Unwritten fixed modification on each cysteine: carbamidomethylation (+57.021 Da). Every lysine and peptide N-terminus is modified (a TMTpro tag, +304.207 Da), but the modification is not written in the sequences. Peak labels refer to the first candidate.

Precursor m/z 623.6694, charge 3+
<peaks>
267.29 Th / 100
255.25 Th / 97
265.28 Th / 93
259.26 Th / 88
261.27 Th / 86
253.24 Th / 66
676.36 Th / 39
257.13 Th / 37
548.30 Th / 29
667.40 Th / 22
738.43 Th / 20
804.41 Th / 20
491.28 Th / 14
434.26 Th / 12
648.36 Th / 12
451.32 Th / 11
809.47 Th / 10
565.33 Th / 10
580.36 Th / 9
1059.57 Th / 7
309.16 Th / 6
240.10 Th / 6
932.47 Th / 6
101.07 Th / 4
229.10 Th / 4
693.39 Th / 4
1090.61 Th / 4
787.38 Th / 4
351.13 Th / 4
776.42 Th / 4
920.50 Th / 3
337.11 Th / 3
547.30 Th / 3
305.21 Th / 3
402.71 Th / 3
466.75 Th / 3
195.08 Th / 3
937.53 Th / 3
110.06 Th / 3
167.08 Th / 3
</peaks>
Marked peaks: {"676.36": "b4", "548.30": "b3", "667.40": "y3", "738.43": "y4", "804.41": "b5", "491.28": "b2", "434.26": "b1", "648.36": "a4", "451.32": "y1", "809.47": "y5", "580.36": "y2", "932.47": "b6", "101.07": "imm. Q", "787.38": "b5-NH3", "776.42": "a5", "920.50": "y6-NH3", "305.21": "cleaved tag", "937.53": "y6"}
Suggested sequence: EGGQQQQAASEK, 0.99
Precursor error: -1.1 ppm; Intensity explained: 26%; Cleavages seen: 11 of 11; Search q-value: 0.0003

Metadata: The biological source of the sample is Cricetulus griseus. Sample conditions: run type: fraction series; strain: CHO-K1 GS; material: cells; extract: tryptic peptides, high pH reversed-phase fraction; fraction: fraction 1. The protease here was trypsin. Measurements were performed with timsTOF Pro as the instrument.